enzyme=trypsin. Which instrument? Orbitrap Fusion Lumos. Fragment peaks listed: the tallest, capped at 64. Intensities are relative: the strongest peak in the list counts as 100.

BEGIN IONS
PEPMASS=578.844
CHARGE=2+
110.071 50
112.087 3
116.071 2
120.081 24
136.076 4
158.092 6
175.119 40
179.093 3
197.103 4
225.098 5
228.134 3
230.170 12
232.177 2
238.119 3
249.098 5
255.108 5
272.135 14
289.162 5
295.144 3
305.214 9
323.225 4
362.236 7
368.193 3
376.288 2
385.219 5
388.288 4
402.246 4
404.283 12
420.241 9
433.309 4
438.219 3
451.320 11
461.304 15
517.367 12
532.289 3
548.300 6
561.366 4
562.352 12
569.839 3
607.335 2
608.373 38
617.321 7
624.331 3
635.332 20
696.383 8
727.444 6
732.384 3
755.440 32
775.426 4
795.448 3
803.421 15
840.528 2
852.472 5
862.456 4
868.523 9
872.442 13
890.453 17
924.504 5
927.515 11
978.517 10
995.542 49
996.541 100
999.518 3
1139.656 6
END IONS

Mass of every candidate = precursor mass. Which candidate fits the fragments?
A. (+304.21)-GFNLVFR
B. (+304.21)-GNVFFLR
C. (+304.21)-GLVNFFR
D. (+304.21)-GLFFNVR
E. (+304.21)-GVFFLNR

Option E, (+304.21)-GVFFLNR.

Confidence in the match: 0.99
Fragment annotation: {"112.087": "Imm-R-17", "120.081": "Imm-F", "158.092": "y1-17", "175.119": "y1", "272.135": "y2-17", "289.162": "y2", "305.214": "tag ion", "362.236": "b1", "385.219": "y3-17", "402.246": "y3", "433.309": "a2", "461.304": "b2", "532.289": "y4-17", "569.839": "parent-18^2", "608.373": "b3", "696.383": "y5", "727.444": "a4", "755.440": "b4", "795.448": "y6", "840.528": "a5", "868.523": "b5"}